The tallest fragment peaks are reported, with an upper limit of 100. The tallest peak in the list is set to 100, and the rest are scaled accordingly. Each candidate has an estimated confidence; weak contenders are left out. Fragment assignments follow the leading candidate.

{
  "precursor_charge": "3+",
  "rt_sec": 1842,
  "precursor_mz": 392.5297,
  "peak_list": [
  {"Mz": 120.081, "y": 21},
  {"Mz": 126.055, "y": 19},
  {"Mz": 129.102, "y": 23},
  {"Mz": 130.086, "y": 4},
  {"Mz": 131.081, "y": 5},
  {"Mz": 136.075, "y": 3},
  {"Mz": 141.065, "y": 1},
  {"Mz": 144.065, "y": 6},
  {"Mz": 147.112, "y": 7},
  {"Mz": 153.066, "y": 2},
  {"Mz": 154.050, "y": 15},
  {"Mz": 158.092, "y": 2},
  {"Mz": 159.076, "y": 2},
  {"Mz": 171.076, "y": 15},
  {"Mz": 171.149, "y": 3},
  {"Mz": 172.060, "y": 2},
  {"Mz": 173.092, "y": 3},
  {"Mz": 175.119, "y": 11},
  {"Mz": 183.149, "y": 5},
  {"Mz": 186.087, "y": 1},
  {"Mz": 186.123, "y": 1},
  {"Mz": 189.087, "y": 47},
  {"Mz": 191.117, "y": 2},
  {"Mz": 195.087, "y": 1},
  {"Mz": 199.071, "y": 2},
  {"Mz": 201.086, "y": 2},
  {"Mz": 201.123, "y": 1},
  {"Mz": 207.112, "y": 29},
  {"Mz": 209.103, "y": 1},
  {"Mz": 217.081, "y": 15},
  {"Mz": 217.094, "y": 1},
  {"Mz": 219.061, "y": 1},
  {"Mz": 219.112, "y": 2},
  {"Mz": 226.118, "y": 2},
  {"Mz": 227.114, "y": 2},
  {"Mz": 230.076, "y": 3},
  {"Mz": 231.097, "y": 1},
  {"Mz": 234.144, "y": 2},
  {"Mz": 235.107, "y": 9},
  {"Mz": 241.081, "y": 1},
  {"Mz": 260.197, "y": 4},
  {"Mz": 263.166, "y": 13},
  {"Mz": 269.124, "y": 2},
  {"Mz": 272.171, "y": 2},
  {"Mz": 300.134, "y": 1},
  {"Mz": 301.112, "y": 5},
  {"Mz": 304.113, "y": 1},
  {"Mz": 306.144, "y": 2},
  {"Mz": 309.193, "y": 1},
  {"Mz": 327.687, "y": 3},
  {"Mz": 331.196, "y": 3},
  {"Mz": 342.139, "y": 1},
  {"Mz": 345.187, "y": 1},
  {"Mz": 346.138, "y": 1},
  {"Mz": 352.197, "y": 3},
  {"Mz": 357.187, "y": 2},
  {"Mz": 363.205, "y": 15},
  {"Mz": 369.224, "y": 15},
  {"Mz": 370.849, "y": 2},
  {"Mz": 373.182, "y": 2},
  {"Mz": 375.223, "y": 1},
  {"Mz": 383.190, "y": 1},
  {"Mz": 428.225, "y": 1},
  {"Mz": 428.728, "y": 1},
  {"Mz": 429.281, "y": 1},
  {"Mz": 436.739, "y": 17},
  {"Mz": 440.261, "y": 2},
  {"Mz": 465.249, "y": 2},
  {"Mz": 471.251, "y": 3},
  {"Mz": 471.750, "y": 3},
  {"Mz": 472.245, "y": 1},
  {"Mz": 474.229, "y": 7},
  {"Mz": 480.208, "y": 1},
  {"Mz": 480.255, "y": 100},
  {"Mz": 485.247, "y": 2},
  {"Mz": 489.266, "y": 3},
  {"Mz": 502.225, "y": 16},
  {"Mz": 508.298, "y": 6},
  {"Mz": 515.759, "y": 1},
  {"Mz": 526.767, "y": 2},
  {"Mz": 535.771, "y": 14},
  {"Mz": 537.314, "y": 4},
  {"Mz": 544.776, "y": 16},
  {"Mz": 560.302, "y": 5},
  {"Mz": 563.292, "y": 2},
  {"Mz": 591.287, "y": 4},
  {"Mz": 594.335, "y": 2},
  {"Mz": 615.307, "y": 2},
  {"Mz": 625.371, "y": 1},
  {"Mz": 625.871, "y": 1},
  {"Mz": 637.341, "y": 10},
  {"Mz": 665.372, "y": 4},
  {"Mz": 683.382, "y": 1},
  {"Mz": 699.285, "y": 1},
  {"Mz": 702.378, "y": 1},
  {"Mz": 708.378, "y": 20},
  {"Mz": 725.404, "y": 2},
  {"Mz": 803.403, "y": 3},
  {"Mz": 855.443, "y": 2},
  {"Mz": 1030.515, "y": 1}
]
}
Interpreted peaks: 175.119: y1 +R; 272.171: y2 +P; 369.224: y3 +P; 263.166: y4^2 +R; 327.687: y5^2 +E; 725.404: y6 +A; 363.205: y6^2; 436.739: y7^2 +F; 480.255: y8^2 +S; 544.776: y9^2 +E; 217.081: b2 +SE; 304.113: b3 +S; 158.092: y1-NH3; 352.197: y3-NH3; 508.298: y4-NH3; 637.341: y5-NH3; 708.378: y6-NH3; 855.443: y7-NH3; 428.225: y7-NH3^2; 471.251: y8-H2O^2; 535.771: y9-H2O^2; 199.071: b2-H2O; 189.087: a2; 173.092: internal-AE-CO; 191.117: internal-FA-CO; 201.086: internal-AE; 207.112: internal-SF-CO; 217.094: internal-SF-H2O; 219.112: internal-FA; 235.107: internal-SF; 306.144: internal-SFA; 357.187: internal-AER; 120.081: immonium F; 428.728: y7-NH3^2 iso1; 471.750: y8-H2O^2 iso1
Putative peptide: SESFAERPPR
P(correct): 0.99
Modifications: none
Elemental formula: C50H78N16O17
Theoretical neutral mass: 1174.5731 Da
Precursor mass error: -4.9 ppm
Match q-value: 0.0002
Probable co-eluting peptide: SREEIANDIK, charge 3, m/z 392.21; its peaks: 147.112: y1; 260.197: y2; 373.182: b3; 375.223: y3; 489.266: y4; 502.225: b4; 560.302: y5; 615.307: b5

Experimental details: Organism of origin: Marchantia polymorpha. The digesting enzyme was trypsin. The instrument in this experiment was Orbitrap Exploris 480; ions were fragmented by HCD.